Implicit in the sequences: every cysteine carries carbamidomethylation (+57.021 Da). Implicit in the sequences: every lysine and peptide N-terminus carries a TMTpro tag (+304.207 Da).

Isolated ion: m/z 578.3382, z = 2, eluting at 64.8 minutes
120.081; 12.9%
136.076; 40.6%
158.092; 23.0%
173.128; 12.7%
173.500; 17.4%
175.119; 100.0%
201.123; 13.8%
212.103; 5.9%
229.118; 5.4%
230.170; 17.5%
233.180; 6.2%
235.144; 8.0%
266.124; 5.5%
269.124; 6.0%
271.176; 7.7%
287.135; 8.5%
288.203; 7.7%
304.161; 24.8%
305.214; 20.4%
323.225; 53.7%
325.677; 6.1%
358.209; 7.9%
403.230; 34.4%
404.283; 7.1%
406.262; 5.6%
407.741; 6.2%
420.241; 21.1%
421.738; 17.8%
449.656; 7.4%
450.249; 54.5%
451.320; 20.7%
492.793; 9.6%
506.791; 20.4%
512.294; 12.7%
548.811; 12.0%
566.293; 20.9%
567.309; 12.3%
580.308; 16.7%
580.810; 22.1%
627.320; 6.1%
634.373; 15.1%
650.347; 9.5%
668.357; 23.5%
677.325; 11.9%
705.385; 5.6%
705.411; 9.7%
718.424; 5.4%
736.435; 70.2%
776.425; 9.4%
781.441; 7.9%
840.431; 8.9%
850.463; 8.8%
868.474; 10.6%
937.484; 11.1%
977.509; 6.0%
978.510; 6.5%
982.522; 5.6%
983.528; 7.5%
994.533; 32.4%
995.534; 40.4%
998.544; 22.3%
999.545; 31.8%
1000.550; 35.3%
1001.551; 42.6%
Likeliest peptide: DFTLSLR
Probability: 99%
Modifications: only the fixed ones; Elemental formula: C46[13C]7H87N11[15N]2O15; Theoretical neutral mass: 1154.6620 Da; Precursor mass error: -0.1 ppm; Matched intensity: 30%; Order taken from the database: none
Explained peaks:
175.119 y1
288.203 y2
736.435 y6
420.241 b1
567.309 b2
668.357 b3
781.441 b4
868.474 b5
158.092 y1-NH3
271.176 y2-NH3
358.209 y3-NH3
718.424 y6-H2O
650.347 b3-H2O
850.463 b5-H2O
120.081 F immonium
305.214 tag ion

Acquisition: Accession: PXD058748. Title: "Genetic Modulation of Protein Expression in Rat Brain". Sample organism: Rattus norvegicus. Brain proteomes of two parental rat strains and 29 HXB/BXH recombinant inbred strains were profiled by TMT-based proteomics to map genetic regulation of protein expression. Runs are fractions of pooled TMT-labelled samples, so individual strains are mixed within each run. Sample conditions: material: whole brain. The sample was digested using trypsin. Instrument: Orbitrap Fusion; fragmentation: HCD.